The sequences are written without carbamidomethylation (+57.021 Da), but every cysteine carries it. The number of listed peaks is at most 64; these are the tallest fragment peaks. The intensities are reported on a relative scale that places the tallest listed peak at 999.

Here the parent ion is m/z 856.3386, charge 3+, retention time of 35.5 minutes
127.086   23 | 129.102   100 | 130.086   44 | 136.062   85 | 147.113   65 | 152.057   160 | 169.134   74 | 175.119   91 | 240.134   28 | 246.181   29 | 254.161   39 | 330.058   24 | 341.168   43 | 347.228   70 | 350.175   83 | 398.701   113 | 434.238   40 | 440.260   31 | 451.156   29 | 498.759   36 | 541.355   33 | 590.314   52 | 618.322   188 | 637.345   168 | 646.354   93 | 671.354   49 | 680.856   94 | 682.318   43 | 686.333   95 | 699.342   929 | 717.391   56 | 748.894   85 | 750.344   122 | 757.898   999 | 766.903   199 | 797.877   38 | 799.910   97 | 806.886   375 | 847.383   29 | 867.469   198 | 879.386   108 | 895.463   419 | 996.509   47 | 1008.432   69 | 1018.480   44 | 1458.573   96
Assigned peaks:
147.113,y1+ +K
246.181,y2+ +V
347.228,y3+ +T
590.314,y5+ +NE
750.344,y6+ +C
879.386,y7+ +E
1008.432,y8+ +E
254.161,b2+ +RP
699.342,b6+
350.175,b6++
398.701,b7++ +P
895.463,b8+ +V
996.509,b9+ +T
498.759,b9++
129.102,y1-H2O+
130.086,y1-NH3+
682.318,b6-NH3+
341.168,b6-H2O++
867.469,a8+
Possible peptides:
1. RPTETNPVTS[Phospho]NS[Phospho]DEECNETVK (98%)
Theoretical neutral mass: 2565.9932 Da
Protein match: Transcriptional regulator ATRX (ATRX, P46100)
Organism: Homo sapiens

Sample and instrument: Sample organism: Homo sapiens. Experimental condition: material: cancer cell line. The sample was digested using trypsin. MS used: Q Exactive Plus.